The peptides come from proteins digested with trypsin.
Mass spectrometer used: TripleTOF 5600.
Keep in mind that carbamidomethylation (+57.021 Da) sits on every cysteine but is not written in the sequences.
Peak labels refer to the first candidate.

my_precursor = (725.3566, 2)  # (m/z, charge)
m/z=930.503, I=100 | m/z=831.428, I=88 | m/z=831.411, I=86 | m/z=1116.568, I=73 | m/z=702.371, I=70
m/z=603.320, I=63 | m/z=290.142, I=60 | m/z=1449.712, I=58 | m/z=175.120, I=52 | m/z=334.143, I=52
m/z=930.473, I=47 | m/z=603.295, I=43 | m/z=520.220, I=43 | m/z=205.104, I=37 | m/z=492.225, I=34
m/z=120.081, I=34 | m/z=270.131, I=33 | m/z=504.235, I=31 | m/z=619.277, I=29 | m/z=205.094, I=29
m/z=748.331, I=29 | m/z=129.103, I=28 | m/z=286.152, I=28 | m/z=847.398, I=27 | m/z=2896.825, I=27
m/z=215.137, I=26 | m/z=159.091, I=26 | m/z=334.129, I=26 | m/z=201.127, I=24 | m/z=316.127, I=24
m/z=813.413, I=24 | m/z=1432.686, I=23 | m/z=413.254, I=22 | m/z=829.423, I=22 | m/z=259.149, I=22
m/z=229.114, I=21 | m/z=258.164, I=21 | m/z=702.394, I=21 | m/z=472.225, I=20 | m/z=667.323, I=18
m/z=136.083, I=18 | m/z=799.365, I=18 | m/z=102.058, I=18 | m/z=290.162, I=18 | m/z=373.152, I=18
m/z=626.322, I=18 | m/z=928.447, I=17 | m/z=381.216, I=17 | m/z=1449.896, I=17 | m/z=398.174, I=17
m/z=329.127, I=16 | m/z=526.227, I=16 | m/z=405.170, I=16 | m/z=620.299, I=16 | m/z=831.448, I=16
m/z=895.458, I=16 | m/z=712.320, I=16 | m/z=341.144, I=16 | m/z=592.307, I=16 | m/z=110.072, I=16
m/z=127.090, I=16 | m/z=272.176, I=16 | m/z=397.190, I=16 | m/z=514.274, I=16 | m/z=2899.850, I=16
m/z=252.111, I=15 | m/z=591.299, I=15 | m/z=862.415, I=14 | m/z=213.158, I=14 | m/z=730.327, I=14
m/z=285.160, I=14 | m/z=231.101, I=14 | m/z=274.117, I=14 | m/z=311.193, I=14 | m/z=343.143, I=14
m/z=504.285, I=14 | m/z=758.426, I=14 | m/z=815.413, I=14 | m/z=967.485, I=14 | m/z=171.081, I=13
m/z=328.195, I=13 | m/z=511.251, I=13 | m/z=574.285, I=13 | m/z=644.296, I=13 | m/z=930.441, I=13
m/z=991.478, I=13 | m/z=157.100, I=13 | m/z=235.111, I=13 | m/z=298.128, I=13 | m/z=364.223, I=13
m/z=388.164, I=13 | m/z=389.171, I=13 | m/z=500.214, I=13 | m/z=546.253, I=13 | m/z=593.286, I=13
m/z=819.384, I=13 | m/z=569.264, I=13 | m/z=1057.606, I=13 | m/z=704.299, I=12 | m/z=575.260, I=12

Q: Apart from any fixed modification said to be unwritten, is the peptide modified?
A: Negative.

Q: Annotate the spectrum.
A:
y1 +R	175.120
y2 +D	290.142
y3 +D	405.170
y4 +V	504.235
y5 +V	603.320
y6 +V	702.371
y7 +E	831.428
y8 +V	930.503
y9 +W	1116.568
b2 +FG	205.094
b3 +E	334.143
b4 +W	520.220
b5 +V	619.277
b6 +E	748.331
b7 +V	847.398
y7-H2O	813.413
b3-H2O	316.127
b6-H2O	730.327
b8-H2O	928.447
a4	492.225
internal-GEW	373.152
imm(F)	120.081
imm(W)	159.091

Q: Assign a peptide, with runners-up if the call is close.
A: FGEWVEVVVDDR - fairly high

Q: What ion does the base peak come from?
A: The ion at m/z 930.503 is y8, corresponding to the last 8 residues (VEVVVDDR), charge 1+.

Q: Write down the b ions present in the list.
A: b2, b3, b4, b5, b6 and b7.

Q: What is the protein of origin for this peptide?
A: Calpain-A (TcWFU_008228, A0ABR4QSJ8, Taenia crassiceps), residues 179 to 190; the same sequence is also encoded elsewhere (other genes: 1).